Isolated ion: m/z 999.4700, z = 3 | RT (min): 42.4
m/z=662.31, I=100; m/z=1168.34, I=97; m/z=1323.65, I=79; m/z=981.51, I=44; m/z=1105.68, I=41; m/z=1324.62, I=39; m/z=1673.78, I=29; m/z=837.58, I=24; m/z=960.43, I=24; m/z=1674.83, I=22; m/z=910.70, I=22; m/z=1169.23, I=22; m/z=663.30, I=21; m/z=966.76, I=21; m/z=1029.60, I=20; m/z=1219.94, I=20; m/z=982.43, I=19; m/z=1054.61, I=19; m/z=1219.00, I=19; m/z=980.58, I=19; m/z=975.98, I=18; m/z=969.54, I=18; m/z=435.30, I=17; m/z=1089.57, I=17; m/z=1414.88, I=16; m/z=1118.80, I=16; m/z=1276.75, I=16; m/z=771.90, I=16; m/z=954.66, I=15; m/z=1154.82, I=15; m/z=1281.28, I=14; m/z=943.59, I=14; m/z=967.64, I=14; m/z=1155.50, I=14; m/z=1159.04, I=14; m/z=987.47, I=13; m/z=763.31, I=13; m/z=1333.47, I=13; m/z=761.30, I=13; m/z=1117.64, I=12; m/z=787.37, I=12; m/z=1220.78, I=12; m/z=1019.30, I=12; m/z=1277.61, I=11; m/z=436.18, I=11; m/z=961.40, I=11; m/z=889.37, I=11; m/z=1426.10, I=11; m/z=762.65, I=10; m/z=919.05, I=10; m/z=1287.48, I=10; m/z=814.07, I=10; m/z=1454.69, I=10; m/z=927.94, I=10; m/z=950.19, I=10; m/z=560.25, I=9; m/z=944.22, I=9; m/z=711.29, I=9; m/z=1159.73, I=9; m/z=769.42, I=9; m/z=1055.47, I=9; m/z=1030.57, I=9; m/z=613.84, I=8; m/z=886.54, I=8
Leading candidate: APYLDKVHMEVTSAMPHEAQVPEC[+57.0215]EK - 99%
Formula: C129H202N34O42S3; Calculated mass: 2995.3878 Da; Bond coverage: 16 of 25; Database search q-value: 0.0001; Protein: Apple domain-containing protein (CHLRE_09g397623v5, A0A2K3DEP4); Location: 151-176; Taxon: Chlamydomonas reinhardtii; Stretches of unproven order: H8-A14, P22-E23, C24-K26
Annotated peaks: 662.31 is y5 | 1168.34 is b21²⁺ | 1323.65 is y11 | 1105.68 is y19²⁺ | 1324.62 is y11 isotope | 1673.78 is b15 | 837.58 is b15²⁺ | 960.43 is y8 | 1674.83 is b15 isotope | 663.30 is y5 isotope | 1054.61 is b19²⁺ | 1219.00 is y21²⁺ | 975.98 is y25³⁺ | 1089.57 is y9 | 1414.88 is y24²⁺ | 1118.80 is b20²⁺ | 1276.75 is y22²⁺ | 771.90 is b14²⁺ | 954.66 is b17²⁺ | 1281.28 is b23²⁺ | 1155.50 is y20²⁺ | 1159.04 is b21-H2O²⁺ | 1333.47 is y23²⁺ | 761.30 is y6 | 787.37 is b7 | 1019.30 is b18²⁺ | 436.18 is y3 | 961.40 is y8 isotope | 889.37 is y7 | 1454.69 is y12 | 560.25 is b5 | 769.42 is b7-H2O | 613.84 is y10²⁺

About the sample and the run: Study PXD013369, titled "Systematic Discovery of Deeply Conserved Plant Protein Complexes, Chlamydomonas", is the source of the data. The sample was obtained from Chlamydomonas reinhardtii. Conditions of this sample: run type: fraction series; material: whole cells; fraction: 50. Protein digestion was performed with trypsin. These are CID spectra. Fragments were measured at unit resolution, so match them within 0.5 m/z.